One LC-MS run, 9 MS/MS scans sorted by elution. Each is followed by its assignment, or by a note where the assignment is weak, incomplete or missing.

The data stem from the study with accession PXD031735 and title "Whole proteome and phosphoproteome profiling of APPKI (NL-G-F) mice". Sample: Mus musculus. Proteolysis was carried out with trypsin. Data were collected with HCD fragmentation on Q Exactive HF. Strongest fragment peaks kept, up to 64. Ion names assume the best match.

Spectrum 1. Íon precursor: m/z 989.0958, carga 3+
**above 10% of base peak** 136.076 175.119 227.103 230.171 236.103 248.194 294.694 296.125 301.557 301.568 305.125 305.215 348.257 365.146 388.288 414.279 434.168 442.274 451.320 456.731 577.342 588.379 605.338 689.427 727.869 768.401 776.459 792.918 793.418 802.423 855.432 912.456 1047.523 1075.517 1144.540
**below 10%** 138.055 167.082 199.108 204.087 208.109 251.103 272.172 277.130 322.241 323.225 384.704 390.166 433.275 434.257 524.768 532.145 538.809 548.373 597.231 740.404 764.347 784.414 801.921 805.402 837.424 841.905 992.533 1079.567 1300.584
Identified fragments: 451.320 (y(1) +K(tmtpro)), 588.379 (y(2) +H), 294.694 (y(2)++), 689.427 (y(3) +T), 776.459 (y(4) +S), 992.533 (y(6) +SE), 1079.567 (y(7) +S), 442.274 (b(1) +(tmtpro)-H), 605.338 (b(2) +Y), 768.401 (b(3) +Y), 384.704 (b(3)++), 855.432 (b(4) +S), 912.456 (b(5) +G), 456.731 (b(5)++), 1075.517 (b(6) +Y), 837.424 (b(4)-H2O), 1144.540 (b(7)-H2O), 414.279 (a(1)), 577.342 (a(2)), 740.404 (a(3)), 1047.523 (a(6)), 199.108 (int. PE-CO), 227.103 (int. PE), 251.103 (int. YS), 390.166 (int. PEY), 136.076 (immonium Y), 305.215 (intact tag)
Potential peptides:
  (tmtpro)-HYYSGYSS(ph)S(ph)PEYSSESTHK(tmtpro) isolated at M+1 | 35%
  (tmtpro)-HYYSGYS(ph)SS(ph)PEYSSESTHK(tmtpro) isolated at M+1 | 25%
  (tmtpro)-HYYSGYSSS(ph)PEY(ph)SSESTHK(tmtpro) isolated at M+1 | 15%
  (tmtpro)-HYYSGYS(ph)S(ph)SPEYSSESTHK(tmtpro) isolated at M+1 | 10%
The peaks do not settle the modification site.

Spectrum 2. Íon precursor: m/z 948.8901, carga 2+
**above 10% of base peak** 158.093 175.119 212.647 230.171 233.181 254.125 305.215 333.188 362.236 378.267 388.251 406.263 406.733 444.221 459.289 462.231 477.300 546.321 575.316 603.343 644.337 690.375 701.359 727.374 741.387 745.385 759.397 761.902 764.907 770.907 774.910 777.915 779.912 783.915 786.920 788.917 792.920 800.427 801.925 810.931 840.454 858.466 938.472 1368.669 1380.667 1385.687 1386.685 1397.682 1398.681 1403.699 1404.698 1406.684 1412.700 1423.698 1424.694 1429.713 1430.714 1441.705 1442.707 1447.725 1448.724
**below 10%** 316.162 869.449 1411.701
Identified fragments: 175.119 (y(1) +R), 333.188 (y(3) +GT), 462.231 (y(4) +E), 575.316 (y(5) +L), 406.263 (b(1) +(tmtpro)-T), 477.300 (b(2) +A), 158.093 (y(1)-NH3), 316.162 (y(3)-NH3), 444.221 (y(4)-H2O), 644.337 (y(6)-H3PO4), 745.385 (y(7)-H3PO4), 459.289 (b(2)-H2O), 546.321 (b(3)-H3PO4), 603.343 (b(4)-H3PO4), 690.375 (b(5)-H3PO4), 378.267 (a(1)), 305.215 (intact tag)
Potential peptides:
  (tmtpro)-TAS(ph)GSS(ph)VTS(ph)LEGTR | 70%
  (tmtpro)-TAS(ph)GS(ph)SVTS(ph)LEGTR | 10%
  (tmtpro)-TASGS(ph)S(ph)VTS(ph)LEGTR | 5%
The peaks do not settle the modification site.

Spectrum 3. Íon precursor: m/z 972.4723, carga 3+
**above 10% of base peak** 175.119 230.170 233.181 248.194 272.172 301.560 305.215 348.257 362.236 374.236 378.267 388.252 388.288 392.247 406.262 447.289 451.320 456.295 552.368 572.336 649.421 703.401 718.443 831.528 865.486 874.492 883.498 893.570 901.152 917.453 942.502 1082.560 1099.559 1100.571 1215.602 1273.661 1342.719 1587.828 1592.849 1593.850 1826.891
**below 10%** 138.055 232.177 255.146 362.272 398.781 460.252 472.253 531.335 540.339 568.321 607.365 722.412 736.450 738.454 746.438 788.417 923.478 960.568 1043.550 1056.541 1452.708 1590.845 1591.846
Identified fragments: 175.119 (y(1) +R), 272.172 (y(2) +P), 460.252 (y(4) +ST), 942.502 (y(9)), 1043.550 (y(10) +T), 1100.571 (y(11) +G), 1215.602 (y(12) +N(deam)), 392.247 (b(1) +(tmtpro)-S), 456.295 (b(3)++ +K(tmtpro)S), 540.339 (b(5)++ +PA), 255.146 (y(2)-NH3), 1082.560 (y(11)-H2O), 893.570 (b(3)-H2O), 447.289 (b(3)-H2O++), 531.335 (b(5)-H2O++), 305.215 (intact tag)
Potential peptides:
  (tmtpro)-SK(tmtpro)SPAS(ph)T(ph)SSVN(deam)GTPGSQLSTPR | 85%

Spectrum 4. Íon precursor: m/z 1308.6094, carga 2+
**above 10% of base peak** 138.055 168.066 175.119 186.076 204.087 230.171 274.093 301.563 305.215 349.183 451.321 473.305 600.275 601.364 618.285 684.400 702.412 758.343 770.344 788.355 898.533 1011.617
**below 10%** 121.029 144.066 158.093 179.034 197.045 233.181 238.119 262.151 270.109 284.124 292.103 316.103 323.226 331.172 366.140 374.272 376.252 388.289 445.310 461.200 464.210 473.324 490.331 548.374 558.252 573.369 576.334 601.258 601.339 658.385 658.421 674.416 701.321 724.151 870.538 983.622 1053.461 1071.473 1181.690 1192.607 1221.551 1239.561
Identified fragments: 451.321 (y(1) +K(tmtpro)), 376.252 (b(1) +(tmtpro)-A), 473.305 (b(2) +P), 601.364 (b(3) +Q), 702.412 (b(4) +T), 758.343 (y(10)-H2O++), 684.400 (b(4)-H2O), 445.310 (a(2)), 573.369 (a(3)), 674.416 (a(4)), 305.215 (intact tag)
Potential peptides:
  (tmtpro)-APQTGS(ph)REET(ph)DRAGPM(ox)K(tmtpro) isolated at M+1 | 35%

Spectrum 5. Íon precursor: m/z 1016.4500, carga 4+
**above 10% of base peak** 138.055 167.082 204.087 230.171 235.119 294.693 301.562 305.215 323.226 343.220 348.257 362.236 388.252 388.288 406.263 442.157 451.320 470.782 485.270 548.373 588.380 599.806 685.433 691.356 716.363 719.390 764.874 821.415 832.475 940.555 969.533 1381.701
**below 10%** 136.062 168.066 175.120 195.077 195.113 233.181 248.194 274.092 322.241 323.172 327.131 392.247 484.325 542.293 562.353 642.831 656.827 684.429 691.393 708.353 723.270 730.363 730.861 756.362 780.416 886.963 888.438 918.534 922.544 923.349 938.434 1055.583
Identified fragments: 451.320 (y(1) +K(tmtpro)), 588.380 (y(2) +H), 294.693 (y(2)++), 685.433 (y(3) +P), 343.220 (y(3)++), 940.555 (y(6) +PSA), 470.782 (y(6)++), 1055.583 (y(7) +D), 642.831 (y(9)++ +ND), 1381.701 (y(10) +P), 691.356 (y(10)++), 406.263 (b(1) +(tmtpro)-T), 719.390 (b(4) +PSE), 832.475 (b(5) +L), 969.533 (b(6) +H), 485.270 (b(6)++), 542.293 (b(7)++ +N), 599.806 (b(8)++ +D), 656.827 (b(9)++ +N), 730.363 (b(10)++ +F), 922.544 (y(6)-H2O), 764.874 (b(11)-H3PO4++), 821.415 (b(12)-H3PO4++), 562.353 (a(3)), 691.393 (a(4)), 235.119 (int. HP), 327.131 (int. PND), 442.157 (int. PNDD), 305.215 (intact tag), 730.861 (b(10)++ M+1)
Potential peptides:
  (tmtpro)-TPSELHNDNFS(ph)LST(ph)IAEGS(ph)HPNDDPSAPHK(tmtpro) | 40%
  (tmtpro)-TPSELHNDNFS(ph)LS(ph)TIAEGS(ph)HPNDDPSAPHK(tmtpro) | 35%
  (tmtpro)-TPSELHNDNFS(ph)LS(ph)T(ph)IAEGSHPNDDPSAPHK(tmtpro) | 25%
The peaks do not settle the modification site.

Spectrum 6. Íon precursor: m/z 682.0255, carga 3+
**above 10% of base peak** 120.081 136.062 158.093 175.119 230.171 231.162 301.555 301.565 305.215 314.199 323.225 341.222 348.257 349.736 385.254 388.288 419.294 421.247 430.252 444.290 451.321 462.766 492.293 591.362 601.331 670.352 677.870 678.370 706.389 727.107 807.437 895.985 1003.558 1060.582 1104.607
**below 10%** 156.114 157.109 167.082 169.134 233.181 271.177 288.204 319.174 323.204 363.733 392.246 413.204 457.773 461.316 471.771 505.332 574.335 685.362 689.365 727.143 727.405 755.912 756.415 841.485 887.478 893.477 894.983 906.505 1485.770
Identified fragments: 175.119 (y(1) +R), 288.204 (y(2) +L), 492.293 (y(4) +GF), 591.362 (y(5) +V), 706.389 (y(6) +D), 807.437 (y(7) +T), 906.505 (y(8) +V), 1003.558 (y(9) +P), 1104.607 (y(10) +T), 461.316 (b(1) +(tmtpro)-R), 231.162 (b(1)++), 157.109 (y(1)-H2O), 158.093 (y(1)-NH3), 271.177 (y(2)-NH3), 574.335 (y(5)-NH3), 689.365 (y(6)-NH3), 314.199 (b(3)-H3PO4++), 363.733 (b(4)-H3PO4++), 841.485 (b(5)-H3PO4), 421.247 (b(5)-H3PO4++), 471.771 (b(6)-H3PO4++), 677.870 (b(10)-H3PO4++), 727.405 (b(11)-H3PO4++), 755.912 (b(12)-H3PO4++), 413.204 (int. VDTP), 120.081 (immonium F), 305.215 (intact tag), 678.370 (b(10)-H3PO4++ M+1), 756.415 (b(12)-H3PO4++ M+1)
Potential peptides:
  (tmtpro)-RPS(ph)VDTPVTDVGFLR isolated at M+1 | 99%

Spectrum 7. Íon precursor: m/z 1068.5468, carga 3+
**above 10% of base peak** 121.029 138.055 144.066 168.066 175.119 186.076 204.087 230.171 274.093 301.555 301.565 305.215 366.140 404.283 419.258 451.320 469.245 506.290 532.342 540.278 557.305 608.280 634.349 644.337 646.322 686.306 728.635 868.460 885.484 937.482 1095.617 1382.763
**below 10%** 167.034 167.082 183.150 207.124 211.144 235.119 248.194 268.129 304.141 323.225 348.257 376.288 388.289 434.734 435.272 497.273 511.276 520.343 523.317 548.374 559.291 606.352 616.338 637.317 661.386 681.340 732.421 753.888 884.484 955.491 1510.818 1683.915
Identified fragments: 175.119 (y(1) +R), 557.305 (y(5)), 644.337 (y(6) +S), 885.484 (y(8) +LQ), 1095.617 (y(10) +PL), 1382.763 (y(13) +SSL), 1510.818 (y(15) +GA), 419.258 (b(1) +(tmtpro)-N), 506.290 (b(2) +S), 634.349 (b(3) +Q), 868.460 (b(5) +PH), 434.734 (b(5)++), 540.278 (y(5)-NH3), 616.338 (b(3)-H2O), 937.482 (b(6)-H3PO4), 469.245 (b(6)-H3PO4++), 608.280 (b(8)-H2O++), 606.352 (a(3)), 305.215 (intact tag)
Potential peptides:
  (tmtpro)-NSQPHS(ph)PTSSLTAGASSLPLLQSPPSTR isolated at M+1 | 75%

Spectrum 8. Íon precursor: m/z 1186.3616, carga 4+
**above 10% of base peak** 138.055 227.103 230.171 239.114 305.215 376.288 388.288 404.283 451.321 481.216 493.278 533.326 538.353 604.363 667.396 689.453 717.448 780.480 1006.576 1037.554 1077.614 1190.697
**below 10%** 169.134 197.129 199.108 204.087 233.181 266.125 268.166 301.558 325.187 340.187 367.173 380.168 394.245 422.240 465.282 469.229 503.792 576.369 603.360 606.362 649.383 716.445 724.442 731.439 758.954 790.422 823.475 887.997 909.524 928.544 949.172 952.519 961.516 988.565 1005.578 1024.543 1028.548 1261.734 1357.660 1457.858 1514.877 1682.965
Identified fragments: 451.321 (y(1) +K(tmtpro)), 538.353 (y(2) +S), 667.396 (y(3) +E), 780.480 (y(4) +L), 909.524 (y(5) +E), 1006.576 (y(6) +P), 503.792 (y(6)++), 1077.614 (y(7) +A), 1190.697 (y(8) +I), 1261.734 (y(9) +A), 1457.858 (y(11) +PV), 1514.877 (y(12) +G), 1682.965 (y(14) +PA), 404.283 (b(1) +(tmtpro)-V), 533.326 (b(2) +E), 604.363 (b(3) +A), 717.448 (b(4) +I), 928.544 (b(6) +PN), 724.442 (b(8)++ +SK(tmtpro)), 649.383 (y(3)-H2O), 988.565 (y(6)-H2O), 758.954 (b(9)-H3PO4++), 823.475 (b(10)-H3PO4++), 887.997 (b(11)-H3PO4++), 952.519 (b(12)-H3PO4++), 376.288 (a(1)), 576.369 (a(3)), 689.453 (a(4)), 169.134 (int. PV-CO), 197.129 (int. PV), 199.108 (int. PE-CO), 227.103 (int. PE), 239.114 (int. TH), 266.125 (int. HQ), 268.166 (int. PVA), 325.187 (int. IPN), 340.187 (int. PEL), 367.173 (int. THQ), 380.168 (int. HQN), 422.240 (int. PAGPV), 469.229 (int. PELE), 481.216 (int. THQN), 493.278 (int. PAGPVA), 731.439 (int. PNSK(tmtpro)), 305.215 (intact tag)
Potential peptides:
  (tmtpro)-VEAIPNSK(tmtpro)S(ph)EEETS(ph)PLVTHQNPAGPVAIAPELESK(tmtpro) isolated at M+1 | 55%
  (tmtpro)-VEAIPNS(ph)K(tmtpro)SEEETS(ph)PLVTHQNPAGPVAIAPELESK(tmtpro) isolated at M+1 | 15%
  (tmtpro)-VEAIPNSK(tmtpro)S(ph)EEETSPLVT(ph)HQNPAGPVAIAPELESK(tmtpro) isolated at M+1 | 10%
  (tmtpro)-VEAIPNSK(tmtpro)S(ph)EEET(ph)SPLVTHQNPAGPVAIAPELESK(tmtpro) isolated at M+1 | 10%
The peaks do not settle the modification site.

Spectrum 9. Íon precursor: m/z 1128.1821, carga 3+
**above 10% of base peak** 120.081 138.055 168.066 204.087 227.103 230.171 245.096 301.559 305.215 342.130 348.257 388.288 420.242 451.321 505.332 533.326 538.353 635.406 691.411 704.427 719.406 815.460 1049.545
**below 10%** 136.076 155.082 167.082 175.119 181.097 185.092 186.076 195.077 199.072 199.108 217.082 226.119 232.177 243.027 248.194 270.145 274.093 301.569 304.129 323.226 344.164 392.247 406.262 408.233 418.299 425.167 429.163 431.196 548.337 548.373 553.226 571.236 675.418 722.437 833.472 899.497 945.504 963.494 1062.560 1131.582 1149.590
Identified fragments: 451.321 (y(1) +K(tmtpro)), 538.353 (y(2) +S), 635.406 (y(3) +P), 420.242 (b(1) +(tmtpro)-D), 533.326 (b(2) +L), 719.406 (b(3) +W), 963.494 (b(5) +PM(ox)), 1062.560 (b(6) +V), 1149.590 (b(7) +S), 704.427 (y(4)-H3PO4), 833.472 (y(5)-H3PO4), 1049.545 (y(7)-H3PO4), 899.497 (b(5)-CH4SO), 1131.582 (b(7)-H2O), 392.247 (a(1)), 505.332 (a(2)), 691.411 (a(3)), 167.082 (int. SP-H2O), 185.092 (int. SP), 199.072 (int. DT-H2O), 199.108 (int. PE-CO), 217.082 (int. DT), 227.103 (int. PE), 245.096 (int. PM(ox)), 342.130 (int. PED), 344.164 (int. PM(ox)V), 429.163 (int. SPED), 431.196 (int. PM(ox)VS), 571.236 (int. PEDTQ), 120.081 (immonium F), 305.215 (intact tag)
Potential peptides:
  (tmtpro)-DLWPM(ox)VSPEDTQSLS(ph)FSEES(ph)PSK(tmtpro) isolated at M+2 | 25%
  (tmtpro)-DLWPM(ox)VS(ph)PEDTQSLSFSEES(ph)PSK(tmtpro) isolated at M+2 | 20%
  (tmtpro)-DLWPM(ox)VSPEDTQS(ph)LSFSEES(ph)PSK(tmtpro) isolated at M+2 | 15%
  (tmtpro)-DLWPM(ox)VSPEDT(ph)QSLSFSEES(ph)PSK(tmtpro) isolated at M+2 | 10%
The peaks do not settle the modification site.